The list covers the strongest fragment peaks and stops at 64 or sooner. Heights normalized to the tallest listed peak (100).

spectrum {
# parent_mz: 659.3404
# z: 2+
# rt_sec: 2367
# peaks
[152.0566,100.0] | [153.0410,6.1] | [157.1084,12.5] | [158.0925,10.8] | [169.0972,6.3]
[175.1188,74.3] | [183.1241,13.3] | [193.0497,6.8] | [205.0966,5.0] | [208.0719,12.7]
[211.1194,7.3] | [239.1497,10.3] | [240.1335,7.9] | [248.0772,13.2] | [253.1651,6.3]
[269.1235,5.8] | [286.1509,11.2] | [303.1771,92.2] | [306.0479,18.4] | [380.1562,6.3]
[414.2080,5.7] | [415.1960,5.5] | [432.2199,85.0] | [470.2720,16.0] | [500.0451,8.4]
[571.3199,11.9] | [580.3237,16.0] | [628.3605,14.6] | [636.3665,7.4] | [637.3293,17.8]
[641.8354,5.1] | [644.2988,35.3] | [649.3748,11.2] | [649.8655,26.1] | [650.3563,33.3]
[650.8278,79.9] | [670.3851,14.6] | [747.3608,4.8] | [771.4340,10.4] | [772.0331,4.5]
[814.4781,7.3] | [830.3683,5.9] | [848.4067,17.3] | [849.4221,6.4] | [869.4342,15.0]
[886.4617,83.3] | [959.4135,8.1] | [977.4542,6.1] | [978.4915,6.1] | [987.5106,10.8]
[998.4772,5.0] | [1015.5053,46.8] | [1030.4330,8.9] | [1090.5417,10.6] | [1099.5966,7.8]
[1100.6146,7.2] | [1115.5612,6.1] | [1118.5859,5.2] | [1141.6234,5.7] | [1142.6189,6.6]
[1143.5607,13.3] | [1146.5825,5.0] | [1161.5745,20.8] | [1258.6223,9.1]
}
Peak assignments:
175.1188,y1
303.1771,y2
432.2199,y3
747.3608,y6
848.4067,y7
977.4542,y8
1090.5417,y9
1161.5745,y10
470.2720,b4
571.3199,b5
670.3851,b6
771.4340,b7
886.4617,b8
1015.5053,b9
1143.5607,b10
157.1084,y1-H2O
158.0925,y1-NH3
286.1509,y2-NH3
414.2080,y3-H2O
415.1960,y3-NH3
211.1194,b2-NH3
869.4342,b8-NH3
998.4772,b9-NH3
987.5106,a9
1115.5612,a10
650.8278,prec-NH3++
Candidate sequences:
  RALETVTDEQR (very strong)
PTMs: none | Calculated monoisotopic mass: 1316.6684 Da | Intensity explained: 58% | Bonds covered: 10 of 10 | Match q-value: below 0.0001 | Species: Ruegeria pomeroyi | Observed mass: 1316.666 Da | Order taken from the database: none

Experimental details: Species in the dataset: Alteromonas macleodii and Ruegeria pomeroyi DSS-3. Conditions of this sample: strain: DSS-3; material: cells; medium: glucose + acetate. The digestion used trypsin. Acquired on Orbitrap Fusion.